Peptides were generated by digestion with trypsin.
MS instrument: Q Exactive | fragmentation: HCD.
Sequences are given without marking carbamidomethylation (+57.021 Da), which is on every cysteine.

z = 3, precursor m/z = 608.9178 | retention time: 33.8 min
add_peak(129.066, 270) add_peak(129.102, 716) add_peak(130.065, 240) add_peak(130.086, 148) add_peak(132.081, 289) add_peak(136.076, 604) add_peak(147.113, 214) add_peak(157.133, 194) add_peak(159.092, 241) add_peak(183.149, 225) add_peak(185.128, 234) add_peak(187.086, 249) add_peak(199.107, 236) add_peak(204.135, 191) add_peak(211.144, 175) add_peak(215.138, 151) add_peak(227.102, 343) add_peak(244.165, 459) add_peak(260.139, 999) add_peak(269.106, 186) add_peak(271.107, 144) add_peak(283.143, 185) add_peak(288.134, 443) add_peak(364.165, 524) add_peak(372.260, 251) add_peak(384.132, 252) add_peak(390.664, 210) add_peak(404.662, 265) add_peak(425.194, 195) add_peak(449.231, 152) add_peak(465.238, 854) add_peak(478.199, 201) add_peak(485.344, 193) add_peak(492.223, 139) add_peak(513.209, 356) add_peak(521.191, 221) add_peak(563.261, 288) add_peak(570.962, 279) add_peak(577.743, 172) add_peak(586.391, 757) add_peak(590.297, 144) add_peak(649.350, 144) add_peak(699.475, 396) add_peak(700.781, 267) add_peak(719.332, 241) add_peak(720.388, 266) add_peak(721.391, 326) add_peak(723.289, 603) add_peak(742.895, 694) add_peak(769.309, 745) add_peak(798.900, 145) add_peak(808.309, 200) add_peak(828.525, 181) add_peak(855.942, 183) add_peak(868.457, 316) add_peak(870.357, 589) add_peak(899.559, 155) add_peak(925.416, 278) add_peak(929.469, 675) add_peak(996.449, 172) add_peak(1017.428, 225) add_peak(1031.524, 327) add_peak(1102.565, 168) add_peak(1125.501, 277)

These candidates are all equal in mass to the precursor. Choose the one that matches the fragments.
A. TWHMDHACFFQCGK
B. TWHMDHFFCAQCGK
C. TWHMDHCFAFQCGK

TWHMDHFFCAQCGK, candidate B.

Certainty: very high, 99%
Peak annotations: 147.113 -> y1 | 204.135 -> y2 | 364.165 -> y3 | 492.223 -> y4 | 563.261 -> y5 | 723.289 -> y6 | 870.357 -> y7 | 1017.428 -> y8 | 577.743 -> y9(2+) | 700.781 -> y11(2+) | 769.309 -> y12(2+) | 513.209 -> y12(3+) | 288.134 -> b2 | 425.194 -> b3 | 404.662 -> b6(2+) | 478.199 -> b7(2+) | 129.102 -> y1-H2O | 130.086 -> y1-NH3 | 260.139 -> a2 | 384.132 -> int. HMD | 521.191 -> int. HMDH | 159.092 -> W immonium